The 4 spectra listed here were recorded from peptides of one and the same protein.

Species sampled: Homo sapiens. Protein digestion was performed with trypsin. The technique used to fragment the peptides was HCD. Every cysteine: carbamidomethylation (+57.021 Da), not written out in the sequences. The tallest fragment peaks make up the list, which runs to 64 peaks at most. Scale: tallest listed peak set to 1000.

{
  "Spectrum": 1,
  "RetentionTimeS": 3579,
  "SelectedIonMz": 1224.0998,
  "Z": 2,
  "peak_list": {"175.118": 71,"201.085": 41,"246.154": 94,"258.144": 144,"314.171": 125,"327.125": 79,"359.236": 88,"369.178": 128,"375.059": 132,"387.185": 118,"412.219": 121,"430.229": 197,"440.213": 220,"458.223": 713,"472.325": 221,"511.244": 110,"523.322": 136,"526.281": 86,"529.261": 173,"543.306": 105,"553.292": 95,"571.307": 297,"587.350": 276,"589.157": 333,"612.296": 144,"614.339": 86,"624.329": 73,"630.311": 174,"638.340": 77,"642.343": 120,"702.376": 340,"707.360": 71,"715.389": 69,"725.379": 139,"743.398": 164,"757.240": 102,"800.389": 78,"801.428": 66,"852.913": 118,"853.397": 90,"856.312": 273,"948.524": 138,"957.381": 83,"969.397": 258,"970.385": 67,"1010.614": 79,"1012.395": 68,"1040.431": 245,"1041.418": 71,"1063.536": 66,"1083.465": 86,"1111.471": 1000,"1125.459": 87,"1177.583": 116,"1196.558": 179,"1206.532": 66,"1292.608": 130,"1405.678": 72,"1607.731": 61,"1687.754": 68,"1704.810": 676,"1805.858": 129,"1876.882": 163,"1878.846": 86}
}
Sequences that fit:
1. SGIEAIATPSDIDNDFVN(deam)DIIAR, confident, 99%
Ions assigned:
ion	m/z
b5	458.22
y15	1704.81
y6	702.38
b6	571.31
y5	587.35
y4	472.33
b5-H2O	440.21
a5	430.23
b8	743.40
y17	1876.88
b3	258.14
b8-H2O	725.38
y8	948.52
y11	1292.61
y16	1805.86
b4-H2O	369.18
internal IEA	314.17
b7	642.34
b4	387.19
y15++	852.91
y10	1177.58
b6-H2O	553.29
y2	246.15
y3	359.24
b7-H2O	624.33
y12	1405.68
y1	175.12
y15-NH3	1687.75
y9	1063.54
y14	1607.73
internal EA	201.09

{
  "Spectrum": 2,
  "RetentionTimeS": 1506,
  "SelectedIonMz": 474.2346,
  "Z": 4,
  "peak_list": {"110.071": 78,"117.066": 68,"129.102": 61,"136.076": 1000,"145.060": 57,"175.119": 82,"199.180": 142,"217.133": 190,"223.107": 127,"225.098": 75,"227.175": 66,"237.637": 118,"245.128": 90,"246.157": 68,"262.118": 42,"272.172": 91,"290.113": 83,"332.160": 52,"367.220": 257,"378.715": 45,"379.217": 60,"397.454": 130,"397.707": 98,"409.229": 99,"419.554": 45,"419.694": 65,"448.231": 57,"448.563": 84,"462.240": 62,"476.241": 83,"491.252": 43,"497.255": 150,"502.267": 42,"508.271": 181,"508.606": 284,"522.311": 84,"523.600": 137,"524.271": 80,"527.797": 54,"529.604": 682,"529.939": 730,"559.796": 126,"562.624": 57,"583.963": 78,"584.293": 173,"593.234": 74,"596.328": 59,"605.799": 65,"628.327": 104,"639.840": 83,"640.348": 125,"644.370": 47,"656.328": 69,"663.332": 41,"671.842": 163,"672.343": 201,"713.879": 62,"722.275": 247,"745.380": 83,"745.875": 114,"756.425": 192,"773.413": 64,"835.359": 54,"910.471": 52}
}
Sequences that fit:
1. GSYPFSHSM(ox)KPHLHPR, confident, 99%
Ions assigned:
ion	m/z
immonium Y	136.08
y13+++ iso1	529.94
y13+++	529.60
y11++ iso1	672.34
y6	756.43
internal PF-CO	217.13
y11++	671.84
y12+++	497.26
y13++++	397.45
y9++	559.80
y10++	628.33
y3	409.23
y13++++ iso1	397.71
y2	272.17
internal PF	245.13
y4	522.31
y11+++ iso1	448.56
y11-CH4SO++	639.84
b3-H2O	290.11
y12++	745.38
y1	175.12
immonium H	110.07
y14+++	583.96
internal SH	225.10
a2	117.07
y10-CH4SO++	596.33
y11+++	448.23
b2	145.06
y9-CH4SO++	527.80
internal PFS	332.16
y6++	378.72
y11-NH3++	663.33

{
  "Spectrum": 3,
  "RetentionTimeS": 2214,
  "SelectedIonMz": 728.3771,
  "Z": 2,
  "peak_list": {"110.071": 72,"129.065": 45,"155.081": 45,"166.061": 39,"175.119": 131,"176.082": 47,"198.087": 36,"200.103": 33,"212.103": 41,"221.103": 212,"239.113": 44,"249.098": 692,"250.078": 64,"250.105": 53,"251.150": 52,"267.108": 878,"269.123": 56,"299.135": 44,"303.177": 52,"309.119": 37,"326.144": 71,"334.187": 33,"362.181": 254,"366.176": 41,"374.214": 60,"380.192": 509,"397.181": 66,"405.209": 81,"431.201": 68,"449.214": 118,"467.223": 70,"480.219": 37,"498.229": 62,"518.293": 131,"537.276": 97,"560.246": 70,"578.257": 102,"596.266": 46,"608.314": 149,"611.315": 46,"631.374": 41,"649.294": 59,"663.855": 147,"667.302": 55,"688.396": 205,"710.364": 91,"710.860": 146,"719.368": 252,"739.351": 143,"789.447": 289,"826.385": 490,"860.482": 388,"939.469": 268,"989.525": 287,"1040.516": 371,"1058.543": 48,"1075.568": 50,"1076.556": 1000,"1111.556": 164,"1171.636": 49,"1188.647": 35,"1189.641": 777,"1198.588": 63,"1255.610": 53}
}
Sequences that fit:
1. EHLSQ(deam)ATGILTER, confident, 99%
Ions assigned:
ion	m/z
y10	1076.56
b2	267.11
y11	1189.64
b2-H2O	249.10
b3	380.19
y8	860.48
y7	789.45
y9	989.53
b3-H2O	362.18
precursor-H2O++	719.37
y6	688.40
y12++	663.86
y1	175.12
y4	518.29
b4-H2O	449.21
b5-H2O	578.26
y3	405.21
immonium H	110.07
b4	467.22
b6-H2O	649.29
b6	667.30
internal HL	251.15
y11-H2O	1171.64
y10-H2O	1058.54
b5	596.27
a2	239.11
y5	631.37

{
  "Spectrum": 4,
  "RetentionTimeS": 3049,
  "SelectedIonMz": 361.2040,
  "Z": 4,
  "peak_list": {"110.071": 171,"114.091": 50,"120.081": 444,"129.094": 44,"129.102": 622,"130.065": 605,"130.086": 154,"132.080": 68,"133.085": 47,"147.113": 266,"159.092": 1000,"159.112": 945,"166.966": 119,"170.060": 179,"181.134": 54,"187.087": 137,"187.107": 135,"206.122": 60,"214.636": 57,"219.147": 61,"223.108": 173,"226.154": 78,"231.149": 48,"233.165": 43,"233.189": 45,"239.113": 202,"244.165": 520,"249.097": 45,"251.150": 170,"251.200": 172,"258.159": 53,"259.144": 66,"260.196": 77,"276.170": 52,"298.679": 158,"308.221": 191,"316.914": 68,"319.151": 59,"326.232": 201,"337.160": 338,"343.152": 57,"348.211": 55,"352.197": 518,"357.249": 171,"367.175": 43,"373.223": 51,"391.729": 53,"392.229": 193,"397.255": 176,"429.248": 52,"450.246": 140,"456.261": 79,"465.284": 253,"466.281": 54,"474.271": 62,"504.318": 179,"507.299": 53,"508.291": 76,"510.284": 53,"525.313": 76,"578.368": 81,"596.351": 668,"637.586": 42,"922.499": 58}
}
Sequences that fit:
1. KFPTWSVAQHLK, confident, 99%
Ions assigned:
ion	m/z
immonium W	159.09
y5	596.35
y1-H2O	129.10
immonium F	120.08
internal AQH	337.16
y1	147.11
y3	397.26
immonium H	110.07
y5++	298.68
y1-NH3	130.09
b8-H2O++	450.25
b4-H2O	456.26
y2	260.20
y4	525.31
y4-NH3	508.29
b2-NH3	259.14
b4	474.27
y6++	348.21
y7++	391.73
b2-H2O	258.16
b2	276.17
b3	373.22

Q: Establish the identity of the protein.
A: Lysozyme g-like protein 2 (LYG2, Q86SG7).

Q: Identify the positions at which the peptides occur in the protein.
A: GSYPFSHSMKPHLHPR (19-34), EHLSQATGILTER (143-155), KFPTWSVAQHLK (162-173), SGIEAIATPSDIDNDFVNDIIAR (181-203).

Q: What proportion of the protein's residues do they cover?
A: The sequence coverage is 64 of 212 residues, equal to 30%.